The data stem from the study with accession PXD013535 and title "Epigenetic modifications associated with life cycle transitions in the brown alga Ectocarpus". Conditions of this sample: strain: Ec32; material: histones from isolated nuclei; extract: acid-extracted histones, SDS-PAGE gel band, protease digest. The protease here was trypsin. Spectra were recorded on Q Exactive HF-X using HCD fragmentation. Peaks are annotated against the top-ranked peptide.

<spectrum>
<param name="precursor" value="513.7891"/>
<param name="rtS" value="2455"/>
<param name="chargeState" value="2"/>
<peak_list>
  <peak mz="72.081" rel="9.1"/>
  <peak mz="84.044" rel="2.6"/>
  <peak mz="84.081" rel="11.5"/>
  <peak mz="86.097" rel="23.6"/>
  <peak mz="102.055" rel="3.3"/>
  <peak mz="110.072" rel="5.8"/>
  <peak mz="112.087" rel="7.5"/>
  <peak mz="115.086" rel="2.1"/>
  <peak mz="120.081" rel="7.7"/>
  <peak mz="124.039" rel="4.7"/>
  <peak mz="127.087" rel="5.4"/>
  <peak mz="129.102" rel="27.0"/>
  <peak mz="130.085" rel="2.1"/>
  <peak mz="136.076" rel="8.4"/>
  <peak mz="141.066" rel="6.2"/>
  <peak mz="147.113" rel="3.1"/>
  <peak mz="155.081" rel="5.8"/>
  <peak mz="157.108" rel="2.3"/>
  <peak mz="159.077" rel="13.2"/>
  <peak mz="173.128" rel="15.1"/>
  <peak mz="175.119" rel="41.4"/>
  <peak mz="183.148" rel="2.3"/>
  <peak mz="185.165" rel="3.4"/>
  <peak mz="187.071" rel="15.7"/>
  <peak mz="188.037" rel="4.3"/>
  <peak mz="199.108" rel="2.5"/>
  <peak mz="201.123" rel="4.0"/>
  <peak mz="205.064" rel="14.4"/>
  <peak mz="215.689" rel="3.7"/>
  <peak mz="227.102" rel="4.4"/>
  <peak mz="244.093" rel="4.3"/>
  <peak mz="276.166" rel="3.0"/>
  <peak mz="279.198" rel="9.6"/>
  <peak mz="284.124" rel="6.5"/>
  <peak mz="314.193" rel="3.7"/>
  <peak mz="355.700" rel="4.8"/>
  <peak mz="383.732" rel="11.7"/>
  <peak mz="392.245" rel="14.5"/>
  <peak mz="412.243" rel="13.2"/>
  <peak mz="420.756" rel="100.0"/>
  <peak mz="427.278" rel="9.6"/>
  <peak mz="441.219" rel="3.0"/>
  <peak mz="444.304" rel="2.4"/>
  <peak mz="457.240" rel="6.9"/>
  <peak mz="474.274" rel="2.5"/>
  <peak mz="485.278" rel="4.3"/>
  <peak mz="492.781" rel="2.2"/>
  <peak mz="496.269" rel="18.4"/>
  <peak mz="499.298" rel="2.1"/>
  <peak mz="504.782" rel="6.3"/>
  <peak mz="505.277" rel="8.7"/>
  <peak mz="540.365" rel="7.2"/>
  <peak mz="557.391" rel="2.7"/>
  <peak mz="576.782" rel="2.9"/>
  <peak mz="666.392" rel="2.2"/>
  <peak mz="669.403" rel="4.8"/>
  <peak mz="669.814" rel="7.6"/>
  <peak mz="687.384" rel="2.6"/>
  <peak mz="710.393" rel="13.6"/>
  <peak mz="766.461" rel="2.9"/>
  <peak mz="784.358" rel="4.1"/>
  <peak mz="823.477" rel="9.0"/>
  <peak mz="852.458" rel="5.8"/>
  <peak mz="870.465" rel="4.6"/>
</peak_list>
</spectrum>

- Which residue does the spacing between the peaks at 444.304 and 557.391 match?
  Observed difference: 113.087. Matching residue: leucine or isoleucine (L/I). Residue mass: 113.084.

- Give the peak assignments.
  84.044 imm E-H2O
86.097 imm L/I
102.055 imm E
112.087 imm R-NH3
127.087 int. GP-CO
155.081 int. GP
157.108 y1-H2O+
159.077 a2+
175.119 y1+
187.071 b2+
199.108 int. PE-CO
227.102 int. PE
244.093 b3+
279.198 y4++
284.124 int. EGP
314.193 y2-NH3+
383.732 y6-NH3++
392.245 y6++
412.243 y7-NH3++
420.756 y7++
427.278 y3-NH3+
444.304 y3+
485.278 y8++
504.782 parent-H2O++
505.277 parent-NH3++
540.365 y4-NH3+
557.391 y4+
669.403 y5-NH3+
766.461 y6-NH3+
823.477 y7-NH3+
852.458 b8+

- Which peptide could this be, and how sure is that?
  {"GEGPEILRR": 0.99}

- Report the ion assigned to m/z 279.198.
  Ion: y4++. m/z: 279.198. Corresponds to the last 4 residues (ILRR), charge 2+.

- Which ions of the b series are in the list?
  b2, b3 and b8.

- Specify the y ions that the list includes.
  y1, y3, y4, y6, y7 and y8.